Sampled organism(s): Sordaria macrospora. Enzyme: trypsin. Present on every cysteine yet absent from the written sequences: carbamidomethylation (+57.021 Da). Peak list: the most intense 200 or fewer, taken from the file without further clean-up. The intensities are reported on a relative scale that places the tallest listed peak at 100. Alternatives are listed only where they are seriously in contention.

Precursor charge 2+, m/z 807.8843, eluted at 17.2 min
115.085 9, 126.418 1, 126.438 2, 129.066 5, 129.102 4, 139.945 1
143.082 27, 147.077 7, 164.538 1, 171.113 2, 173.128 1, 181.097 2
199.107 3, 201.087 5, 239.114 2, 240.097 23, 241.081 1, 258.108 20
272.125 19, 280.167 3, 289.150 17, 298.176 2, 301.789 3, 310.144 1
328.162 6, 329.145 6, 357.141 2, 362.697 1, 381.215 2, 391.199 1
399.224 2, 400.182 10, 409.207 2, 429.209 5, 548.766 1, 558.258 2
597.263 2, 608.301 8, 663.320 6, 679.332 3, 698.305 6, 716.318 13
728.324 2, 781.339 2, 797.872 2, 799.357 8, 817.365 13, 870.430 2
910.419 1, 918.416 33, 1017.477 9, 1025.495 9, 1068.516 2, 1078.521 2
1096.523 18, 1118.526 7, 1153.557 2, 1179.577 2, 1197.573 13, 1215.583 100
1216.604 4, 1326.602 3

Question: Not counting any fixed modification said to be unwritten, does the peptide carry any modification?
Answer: No, none.

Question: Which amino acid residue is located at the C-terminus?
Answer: Threonine (T)

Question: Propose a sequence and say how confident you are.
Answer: AAEQPTVTTGTETHAT
Confidence in the match: very high

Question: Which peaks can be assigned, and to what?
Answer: 1215.583 [y(12)], 918.416 [y(9)], 143.082 [b(2)], 240.097 [internal-EQ-H2O], 258.108 [internal-EQ], 272.125 [b(3)], 1197.573 [y(12)-H2O], 716.318 [y(7)], 817.365 [y(8)], 400.182 [b(4)], 1017.477 [y(10)], 115.085 [a(2)], 608.301 [y(12)++], 1118.526 [y(11)], 663.320 [y(13)-H2O++], 698.305 [y(7)-H2O], 328.162 [y(3)], 329.145 [internal-AEQ], 429.209 [y(4)], 201.087 [internal-AE], 199.107 [internal-PT], 1326.602 [y(13)-NH3], 679.332 [b(7)-H2O], 280.167 [internal-PTV-H2O], 171.113 [internal-PT-CO], 239.114 [internal-TH], 728.324 [y(14)-NH3++], 181.097 [internal-PT-H2O], 399.224 [internal-PTVT], 558.258 [y(5)], 298.176 [internal-PTV]

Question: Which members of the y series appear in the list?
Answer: y3, y4, y5, y7, y8, y9, y10, y11 and y12.

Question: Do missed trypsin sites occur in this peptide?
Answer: Zero.